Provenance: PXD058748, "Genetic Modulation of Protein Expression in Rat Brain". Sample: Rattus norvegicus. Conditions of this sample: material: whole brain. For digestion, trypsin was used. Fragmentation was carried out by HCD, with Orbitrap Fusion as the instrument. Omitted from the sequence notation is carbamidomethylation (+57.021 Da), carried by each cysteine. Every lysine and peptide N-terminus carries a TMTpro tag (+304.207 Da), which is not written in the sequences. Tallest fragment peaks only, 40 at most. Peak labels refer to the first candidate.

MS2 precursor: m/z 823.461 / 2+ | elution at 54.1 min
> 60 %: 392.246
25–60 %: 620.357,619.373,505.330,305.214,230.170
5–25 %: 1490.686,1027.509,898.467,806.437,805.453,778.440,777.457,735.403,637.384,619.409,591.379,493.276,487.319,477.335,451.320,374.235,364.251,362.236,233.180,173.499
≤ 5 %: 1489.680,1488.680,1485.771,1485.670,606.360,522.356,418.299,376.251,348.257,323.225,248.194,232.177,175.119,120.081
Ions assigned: {"451.320": "y(1)", "522.356": "y(2)", "619.409": "y(3)", "362.236": "b(1)", "493.276": "b(2)", "606.360": "b(3)", "735.403": "b(4)", "898.467": "b(5)", "1027.509": "b(6)", "505.330": "y(2)-NH3", "305.214": "whole tag"}
Call: GMLEYEPAK
P(correct): 99%
Modified residues: only the fixed ones | Monoisotopic mass: 1644.9042 Da | Matched intensity: 27% | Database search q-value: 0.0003 | Protein match: Serine/threonine-protein kinase STK11 (Stk11, D4AE59) | Protein positions: 288-296 | Taxon: Rattus norvegicus | Neutral mass: 1644.907 Da | Order not fixed by the main ion series: none